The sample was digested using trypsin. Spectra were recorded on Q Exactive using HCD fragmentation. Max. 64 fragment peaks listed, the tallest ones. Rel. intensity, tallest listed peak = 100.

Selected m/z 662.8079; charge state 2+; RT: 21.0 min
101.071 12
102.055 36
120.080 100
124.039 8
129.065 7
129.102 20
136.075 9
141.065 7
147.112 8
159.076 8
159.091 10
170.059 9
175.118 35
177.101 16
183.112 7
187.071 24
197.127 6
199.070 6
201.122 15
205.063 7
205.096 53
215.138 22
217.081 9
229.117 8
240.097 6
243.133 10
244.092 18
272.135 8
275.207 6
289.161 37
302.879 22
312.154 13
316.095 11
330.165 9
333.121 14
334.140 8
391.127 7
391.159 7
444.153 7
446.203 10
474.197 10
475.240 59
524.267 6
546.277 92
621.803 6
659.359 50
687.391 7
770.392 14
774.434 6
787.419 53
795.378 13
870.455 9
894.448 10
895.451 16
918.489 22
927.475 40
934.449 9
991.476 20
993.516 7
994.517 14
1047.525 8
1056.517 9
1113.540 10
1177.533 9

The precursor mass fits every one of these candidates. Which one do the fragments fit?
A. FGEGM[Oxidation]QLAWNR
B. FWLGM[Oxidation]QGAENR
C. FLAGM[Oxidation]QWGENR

A - FGEGM[Oxidation]QLAWNR. Tally of matched b and y ions: 12 for A, 4 for B and 3 for C.

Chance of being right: 0.99
Peaks accounted for: Imm-Q (101.071); Imm-E (102.055); Imm-F (120.080); internal GE-CO (159.076); Imm-W (159.091); y1 (175.118); a2 (177.101); internal GE (187.071); internal GM[Oxidation] (205.063); b2 (205.096); internal GEG (244.092); y2-NH3 (272.135); y2 (289.161); internal GM[Oxidation]Q (333.121); b3 (334.140); internal GEGM[Oxidation] (391.127); b4 (391.159); internal GM[Oxidation]QL (446.203); b5-CH4SO (474.197); y3 (475.240); y4 (546.277); y5 (659.359); y6-NH3 (770.392); y6 (787.419); y7-CH4SO (870.455); y8-CH4SO (927.475); y7 (934.449); y8 (991.476); y9-CH4SO (1056.517); y10-CH4SO (1113.540); y10 (1177.533)